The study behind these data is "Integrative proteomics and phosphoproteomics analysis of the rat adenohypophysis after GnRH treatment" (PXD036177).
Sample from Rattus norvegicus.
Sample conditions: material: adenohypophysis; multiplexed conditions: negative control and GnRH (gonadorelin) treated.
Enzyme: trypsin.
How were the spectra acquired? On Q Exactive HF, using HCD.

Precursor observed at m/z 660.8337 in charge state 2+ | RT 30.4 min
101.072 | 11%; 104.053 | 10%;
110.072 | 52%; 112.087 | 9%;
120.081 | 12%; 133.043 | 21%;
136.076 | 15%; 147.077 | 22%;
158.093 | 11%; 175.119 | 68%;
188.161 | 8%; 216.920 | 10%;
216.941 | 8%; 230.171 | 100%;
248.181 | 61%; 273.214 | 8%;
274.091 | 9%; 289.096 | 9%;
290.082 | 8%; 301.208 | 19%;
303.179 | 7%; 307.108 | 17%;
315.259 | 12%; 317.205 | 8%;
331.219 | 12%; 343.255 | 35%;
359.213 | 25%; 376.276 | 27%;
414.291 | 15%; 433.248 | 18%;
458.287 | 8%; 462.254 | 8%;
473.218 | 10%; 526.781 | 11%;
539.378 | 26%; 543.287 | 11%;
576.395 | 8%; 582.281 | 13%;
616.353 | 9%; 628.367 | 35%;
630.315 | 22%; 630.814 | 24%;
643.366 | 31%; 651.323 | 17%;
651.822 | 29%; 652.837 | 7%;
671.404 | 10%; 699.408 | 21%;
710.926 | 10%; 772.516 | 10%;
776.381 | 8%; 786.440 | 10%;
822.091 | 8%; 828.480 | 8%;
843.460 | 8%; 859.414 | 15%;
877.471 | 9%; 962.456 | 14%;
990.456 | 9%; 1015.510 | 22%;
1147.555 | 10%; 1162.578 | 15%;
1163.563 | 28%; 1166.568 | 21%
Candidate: [+229.1629]-EWGQEMVGR
Confidence in the match: good
Modifications: a TMT 6/10/11-plex tag on the N-terminus | Elemental formula: C54[13C]4H90N15[15N]O17S | Precursor error: +2.5 ppm | Bond coverage: 5 of 8 | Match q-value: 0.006 | Protein: Synaptic vesicle 2-related protein (Svop, Q9Z2I7)
Annotation:
y1: 175.119
y4: 462.254
y7: 776.381
y8: 962.456
b1: 359.213
b5: 859.414
b6: 990.456
y1-NH3: 158.093
y8-NH3++: 473.218
a1: 331.219
prec-H2O++: 651.822
imm Q: 101.072
imm M: 104.053
imm R-NH3: 112.087
cleaved tag: 230.171